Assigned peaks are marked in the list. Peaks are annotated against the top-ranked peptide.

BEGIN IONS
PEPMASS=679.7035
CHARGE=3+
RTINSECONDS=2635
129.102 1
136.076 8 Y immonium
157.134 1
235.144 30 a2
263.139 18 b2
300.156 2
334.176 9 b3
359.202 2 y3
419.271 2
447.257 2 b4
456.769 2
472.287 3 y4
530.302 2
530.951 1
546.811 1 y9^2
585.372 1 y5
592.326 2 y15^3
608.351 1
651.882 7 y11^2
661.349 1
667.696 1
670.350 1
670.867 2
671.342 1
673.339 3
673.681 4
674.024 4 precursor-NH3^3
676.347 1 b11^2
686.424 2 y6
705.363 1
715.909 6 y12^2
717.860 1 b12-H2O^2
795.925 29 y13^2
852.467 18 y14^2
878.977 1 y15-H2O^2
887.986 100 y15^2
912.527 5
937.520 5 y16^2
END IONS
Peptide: YVAIC(cam)QPLRYSTLLSPR (very high)
Modified residues: carbamidomethylation on C5 | Formula: C92H149N25O25S | Share of listed intensity explained: 89% | Bonds covered: 11 of 16 | Observed mass: 2036.089 Da

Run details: Sample details: run type: standard. Acquired with HCD fragmentation. Source: synthetic peptides.